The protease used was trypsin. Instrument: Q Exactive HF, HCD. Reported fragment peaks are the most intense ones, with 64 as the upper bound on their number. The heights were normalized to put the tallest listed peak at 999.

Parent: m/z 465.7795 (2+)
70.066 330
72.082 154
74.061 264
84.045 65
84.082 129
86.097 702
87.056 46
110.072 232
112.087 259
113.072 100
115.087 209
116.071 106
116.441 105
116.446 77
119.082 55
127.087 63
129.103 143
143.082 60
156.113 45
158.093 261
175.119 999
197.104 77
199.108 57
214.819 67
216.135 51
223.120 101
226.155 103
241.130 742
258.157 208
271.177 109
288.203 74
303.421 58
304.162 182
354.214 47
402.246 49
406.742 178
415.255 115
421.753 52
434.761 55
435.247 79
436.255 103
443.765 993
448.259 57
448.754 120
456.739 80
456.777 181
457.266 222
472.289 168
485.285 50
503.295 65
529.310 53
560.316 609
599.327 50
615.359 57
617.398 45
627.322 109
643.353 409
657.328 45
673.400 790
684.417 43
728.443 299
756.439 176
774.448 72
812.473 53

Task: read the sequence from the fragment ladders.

The neutral mass of the precursor (m/z 465.7795, 2+) is 929.544 Da.

The y-ion series, read from the C-terminus, with a start of 19.018 (water plus a proton):
y1 175.119: +156.101 = R
y2 288.203: +113.084 = L/I
y3 402.246: +114.043 = N
y4 503.295: +101.049 = T
y5 560.316: +57.021 = G
y6 673.400: +113.084 = L/I
Gap between the last y ion and the whole peptide (MH+): 257.15 = a gap that may be E + K, or R + T (this step gives no order)

b series from the N-terminal end, starting value H+ (1.007):
b2 258.157: +257.150 = a gap that may be E + K, or R + T (this step gives no order)
b? 529.310: +271.153 = a gap, left open
b? 643.353: +114.043 = N
b? 756.439: +113.086 = L/I
Mass difference, last b ion to MH+ minus H2O: 156.10 = R

The steps fix [gap 257.150]LGTNLR, where a mass stands for residues that they leave open. Mass does not tell L from I, so L stands for either.

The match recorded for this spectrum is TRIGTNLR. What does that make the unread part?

- TR: calculated 257.149, observed 257.150
Whole peptide: calculated 929.541 Da, measured 929.544.

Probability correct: 0.99
Annotation: 74.061 a1, 86.097 immonium L/I, 87.056 immonium N, 112.087 immonium R-NH3, 158.093 y1-NH3, 175.119 y1, 241.130 b2-NH3, 258.157 b2, 271.177 y2-NH3, 288.203 y2, 354.214 b3-NH3, 402.246 y3, 406.742 y7-NH3++, 415.255 y7++, 456.777 precursor-H2O++, 457.266 precursor-NH3++, 485.285 y4-H2O, 503.295 y4, 529.310 b5, 560.316 y5, 615.359 a6, 643.353 b6, 673.400 y6, 728.443 a7, 756.439 b7, 812.473 y7-NH3